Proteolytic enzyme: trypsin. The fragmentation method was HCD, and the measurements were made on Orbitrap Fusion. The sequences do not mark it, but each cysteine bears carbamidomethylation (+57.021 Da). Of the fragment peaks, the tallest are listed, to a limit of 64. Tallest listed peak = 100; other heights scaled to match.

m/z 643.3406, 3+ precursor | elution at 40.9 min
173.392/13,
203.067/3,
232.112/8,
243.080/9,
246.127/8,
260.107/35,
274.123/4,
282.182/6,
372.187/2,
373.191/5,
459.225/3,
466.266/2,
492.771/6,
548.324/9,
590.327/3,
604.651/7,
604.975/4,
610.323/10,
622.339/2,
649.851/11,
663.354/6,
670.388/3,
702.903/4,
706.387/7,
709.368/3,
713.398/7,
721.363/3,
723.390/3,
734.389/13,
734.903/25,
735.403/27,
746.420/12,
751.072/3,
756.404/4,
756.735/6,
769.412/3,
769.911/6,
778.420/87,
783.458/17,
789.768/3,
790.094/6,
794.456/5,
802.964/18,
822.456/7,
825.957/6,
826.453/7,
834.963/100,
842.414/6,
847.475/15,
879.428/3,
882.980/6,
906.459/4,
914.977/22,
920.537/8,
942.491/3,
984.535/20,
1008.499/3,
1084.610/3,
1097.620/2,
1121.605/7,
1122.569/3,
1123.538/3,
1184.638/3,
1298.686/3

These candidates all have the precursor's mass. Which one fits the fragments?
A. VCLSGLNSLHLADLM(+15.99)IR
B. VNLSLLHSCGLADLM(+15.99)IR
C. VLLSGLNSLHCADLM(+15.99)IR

A fits best. In terms of matched b and y ions, the counts are 17 for A, 5 for B and 4 for C.

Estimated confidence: very strong, 99%
Ion assignments: 548.324 (y4); 663.354 (y5); 734.389 (y6); 847.475 (y7); 984.535 (y8); 492.771 (y8(2+)); 1097.620 (y9); 1184.638 (y10); 1298.686 (y11); 649.851 (y11(2+)); 706.387 (y12(2+)); 734.903 (y13(2+)); 778.420 (y14(2+)); 834.963 (y15(2+)); 914.977 (y16(2+)); 610.323 (y16(3+)); 260.107 (b2); 373.191 (b3); 670.388 (y6-64); 920.537 (y8-64); 702.903 (y13-64(2+)); 746.420 (y14-64(2+)); 769.412 (y14-18(2+)); 769.911 (y14-17(2+)); 802.964 (y15-64(2+)); 825.957 (y15-18(2+)); 826.453 (y15-17(2+)); 882.980 (y16-64(2+)); 906.459 (y16-17(2+)); 232.112 (a2); 246.127 (internal CL-28); 274.123 (internal CL); 372.187 (internal SGLN); 735.403 (y13(2+) iso1)